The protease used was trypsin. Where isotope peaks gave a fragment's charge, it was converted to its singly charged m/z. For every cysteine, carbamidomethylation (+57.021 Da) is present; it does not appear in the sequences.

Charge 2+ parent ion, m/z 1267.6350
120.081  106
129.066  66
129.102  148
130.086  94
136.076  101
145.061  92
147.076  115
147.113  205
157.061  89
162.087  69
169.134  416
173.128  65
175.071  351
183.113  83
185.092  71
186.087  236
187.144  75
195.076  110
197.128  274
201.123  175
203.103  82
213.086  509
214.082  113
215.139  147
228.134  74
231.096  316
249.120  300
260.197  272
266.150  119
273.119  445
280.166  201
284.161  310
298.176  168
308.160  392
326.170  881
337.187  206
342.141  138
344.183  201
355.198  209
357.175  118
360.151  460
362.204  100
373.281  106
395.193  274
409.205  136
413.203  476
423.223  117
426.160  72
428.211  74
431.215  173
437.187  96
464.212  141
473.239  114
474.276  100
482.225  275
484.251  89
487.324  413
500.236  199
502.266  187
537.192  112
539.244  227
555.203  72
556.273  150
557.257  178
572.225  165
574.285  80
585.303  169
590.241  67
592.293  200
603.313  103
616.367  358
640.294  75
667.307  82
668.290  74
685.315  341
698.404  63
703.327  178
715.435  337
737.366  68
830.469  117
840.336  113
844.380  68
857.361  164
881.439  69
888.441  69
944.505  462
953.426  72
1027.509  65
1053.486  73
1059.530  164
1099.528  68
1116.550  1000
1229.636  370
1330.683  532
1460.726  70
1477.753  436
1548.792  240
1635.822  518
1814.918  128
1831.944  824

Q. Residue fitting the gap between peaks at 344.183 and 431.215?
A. The residue matching the gap of 87.032 is serine (S), residue mass 87.032.

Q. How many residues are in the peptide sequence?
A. Number of residues: 24.

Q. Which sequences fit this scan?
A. ETISSGQPVSAFTLGDNDVENLLK
Match probability: 99%

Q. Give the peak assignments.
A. 120.081 imm. F | 129.102 y1-H2O | 130.086 y1-NH3 | 145.061 int(SG) | 147.076 int(SS-CO) | 147.113 y1 | 157.061 int(SS-H2O) | 169.134 int(PV-CO) | 173.128 int(IS-CO) | 175.071 int(SS) | 183.113 int(IS-H2O) | 186.087 int(GQ) | 187.144 int(TI-CO) | 197.128 int(PV) | 201.123 int(IS) | 203.103 a2 | 213.086 b2-H2O | 215.139 int(TI) | 228.134 int(NL) | 231.096 b2 | 260.197 y2 | 266.150 int(PVS-H2O) | 273.119 int(SGQ) | 284.161 int(PVS) | 326.170 b3-H2O | 344.183 b3 | 355.198 int(PVSA) | 357.175 int(ENL) | 360.151 int(SSGQ) | 362.204 int(FTL) | 373.281 y3 | 413.203 b4-H2O | 431.215 b4 | 487.324 y4 | 500.236 b5-H2O | 502.266 int(PVSAF) | 557.257 b6-H2O | 603.313 int(PVSAFT) | 616.367 y5 | 685.315 b7-H2O | 698.404 y6-NH3 | 703.327 b7 | 715.435 y6 | 830.469 y7 | 881.439 b9-H2O | 944.505 y8 | 1059.530 y9 | 1099.528 y10-NH3 | 1116.550 y10 | 1229.636 y11 | 1330.683 y12 | 1460.726 y13-NH3 | 1477.753 y13 | 1548.792 y14 | 1635.822 y15 | 1814.918 y17-NH3 | 1831.944 y17